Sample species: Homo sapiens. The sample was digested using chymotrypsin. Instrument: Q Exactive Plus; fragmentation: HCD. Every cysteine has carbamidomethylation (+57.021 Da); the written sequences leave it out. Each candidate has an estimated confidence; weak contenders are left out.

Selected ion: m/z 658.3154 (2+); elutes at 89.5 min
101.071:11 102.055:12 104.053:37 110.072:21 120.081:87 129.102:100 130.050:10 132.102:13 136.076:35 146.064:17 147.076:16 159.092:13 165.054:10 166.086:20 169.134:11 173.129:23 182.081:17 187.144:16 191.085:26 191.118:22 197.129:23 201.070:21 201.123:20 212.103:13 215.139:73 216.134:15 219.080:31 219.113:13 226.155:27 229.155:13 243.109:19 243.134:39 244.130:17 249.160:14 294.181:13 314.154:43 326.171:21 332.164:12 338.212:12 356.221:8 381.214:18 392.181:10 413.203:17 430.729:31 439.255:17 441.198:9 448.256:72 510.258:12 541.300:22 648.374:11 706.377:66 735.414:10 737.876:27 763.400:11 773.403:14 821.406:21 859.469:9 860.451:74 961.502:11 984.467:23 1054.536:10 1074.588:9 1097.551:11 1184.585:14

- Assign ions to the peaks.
  * 166.086 = y1+ +F
* 294.181 = y2+ +K
* 381.214 = y3+ +S
* 510.258 = y4+ +E
* 706.377 = y6+ +PV
* 821.406 = y7+ +D
* 984.467 = y8+ +Y
* 1097.551 = y9+ +L
* 1184.585 = y10+ +S
* 219.080 = b2+ +MS
* 332.164 = b3+ +L
* 201.070 = b2-H2O+
* 314.154 = b3-H2O+
* 191.085 = a2+
* 326.171 = int PVE
* 392.181 = int LYD
* 413.203 = int PVES
* 441.198 = int DPVE
* 541.300 = int PVESK
* 102.055 = Imm-E
* 104.053 = Imm-M
* 120.081 = Imm-F
* 136.076 = Imm-Y

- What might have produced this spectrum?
  MSLYDPVESKF
Probability correct: 99%
Alternatives: nothing close

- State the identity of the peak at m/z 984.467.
  For m/z 984.467, the assignment is y8+: the last 8 residues (YDPVESKF), charge 1+.

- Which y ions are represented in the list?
  y1, y2, y3, y4, y6, y7, y8, y9 and y10.